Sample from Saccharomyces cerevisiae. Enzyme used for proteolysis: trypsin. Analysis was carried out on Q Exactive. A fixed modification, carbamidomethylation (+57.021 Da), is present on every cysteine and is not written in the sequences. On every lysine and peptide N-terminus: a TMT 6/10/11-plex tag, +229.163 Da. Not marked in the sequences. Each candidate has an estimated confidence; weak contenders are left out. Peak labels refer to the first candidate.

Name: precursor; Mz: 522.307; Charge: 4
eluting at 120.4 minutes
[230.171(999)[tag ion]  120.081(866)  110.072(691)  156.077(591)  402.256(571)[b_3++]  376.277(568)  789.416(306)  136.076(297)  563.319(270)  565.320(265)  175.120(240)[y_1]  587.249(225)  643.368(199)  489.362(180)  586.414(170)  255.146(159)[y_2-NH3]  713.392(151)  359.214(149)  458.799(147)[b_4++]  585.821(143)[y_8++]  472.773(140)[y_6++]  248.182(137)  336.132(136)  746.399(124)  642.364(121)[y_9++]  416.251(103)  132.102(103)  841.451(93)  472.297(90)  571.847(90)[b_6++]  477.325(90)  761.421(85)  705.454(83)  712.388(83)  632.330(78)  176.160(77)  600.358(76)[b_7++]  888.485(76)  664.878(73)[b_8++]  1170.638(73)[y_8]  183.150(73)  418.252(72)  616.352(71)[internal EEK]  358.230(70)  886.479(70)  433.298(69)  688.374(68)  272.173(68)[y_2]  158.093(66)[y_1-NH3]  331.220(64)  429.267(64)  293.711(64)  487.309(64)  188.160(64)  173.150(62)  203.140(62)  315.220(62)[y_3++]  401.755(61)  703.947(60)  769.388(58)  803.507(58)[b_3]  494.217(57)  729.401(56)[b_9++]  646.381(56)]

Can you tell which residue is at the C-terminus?
Residue: arginine (R).

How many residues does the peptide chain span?
12 residues.

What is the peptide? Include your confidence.
KTDLPEGEEKPR (prob. 99%)

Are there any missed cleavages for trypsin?
Missed cleavages: 1; C-terminal to K1.